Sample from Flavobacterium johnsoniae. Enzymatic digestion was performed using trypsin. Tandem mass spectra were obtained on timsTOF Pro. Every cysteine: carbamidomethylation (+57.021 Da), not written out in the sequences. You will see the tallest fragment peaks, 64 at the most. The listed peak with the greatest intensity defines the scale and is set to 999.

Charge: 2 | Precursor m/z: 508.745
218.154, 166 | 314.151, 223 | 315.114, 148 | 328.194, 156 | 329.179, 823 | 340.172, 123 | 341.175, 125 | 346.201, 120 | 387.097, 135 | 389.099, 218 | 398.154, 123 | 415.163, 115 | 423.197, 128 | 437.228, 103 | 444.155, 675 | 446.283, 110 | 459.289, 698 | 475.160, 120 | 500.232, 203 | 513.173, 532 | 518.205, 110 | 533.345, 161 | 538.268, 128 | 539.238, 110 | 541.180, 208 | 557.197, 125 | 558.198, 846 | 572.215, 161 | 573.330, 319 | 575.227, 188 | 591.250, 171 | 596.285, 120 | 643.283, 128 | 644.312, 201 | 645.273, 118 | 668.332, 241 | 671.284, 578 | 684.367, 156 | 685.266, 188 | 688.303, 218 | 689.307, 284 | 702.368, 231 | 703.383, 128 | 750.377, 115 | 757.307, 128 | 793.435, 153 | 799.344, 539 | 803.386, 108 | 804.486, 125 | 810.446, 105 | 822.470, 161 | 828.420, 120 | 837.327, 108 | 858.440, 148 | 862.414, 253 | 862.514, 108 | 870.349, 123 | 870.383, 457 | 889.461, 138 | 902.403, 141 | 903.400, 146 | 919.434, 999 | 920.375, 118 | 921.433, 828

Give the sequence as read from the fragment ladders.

Precursor (2+) at m/z 508.745: neutral mass 1015.475 Da.

The y series is read from the C-terminus and starts from water plus a proton (19.018):
y2 218.154: +199.136 = possibly A + K (order not shown)
y4 459.289: +241.135 = possibly L/I + Q (order not shown)
y5 573.330: +114.041 = N
y6 702.368: +129.038 = E
y7 862.414: +160.046 = C(+57.02)
y8 919.434: +57.020 = G
The whole peptide (MH+) lies 97.05 above the last y ion, matching P

We read the b series from the N-terminus, starting from a proton (1.007):
b ion 315.114: +314.107 = an unread stretch
b ion 444.155: +129.041 = E
b ion 558.198: +114.043 = N
b ion 671.284: +113.086 = L/I
b ion 799.344: +128.060 = Q
b ion 870.383: +71.039 = A
The whole peptide (MH+ - H2O) lies 128.09 above the last b ion, matching K

Spectrum assigned to PGCENLQAK (calc. 1015.476 Da). The mass differences alone cannot distinguish L from I.

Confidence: 99%
Annotation:
| m/z | ion |
|---|---|
| 919.434 | y8 |
| 558.198 | b5 |
| 329.179 | y3-NH3 |
| 459.289 | y4 |
| 444.155 | b4 |
| 671.284 | b6 |
| 799.344 | b7 |
| 870.383 | b8 |
| 573.330 | y5 |
| 862.414 | y7 |
| 702.368 | y6 |
| 541.180 | b5-NH3 |
| 500.232 | prec-NH3++ |
| 218.154 | y2 |
| 684.367 | y6-H2O |
| 315.114 | b3 |
| 903.400 | y8-NH3 isotope |
| 902.403 | y8-NH3 |
| 423.197 | y7-NH3++ |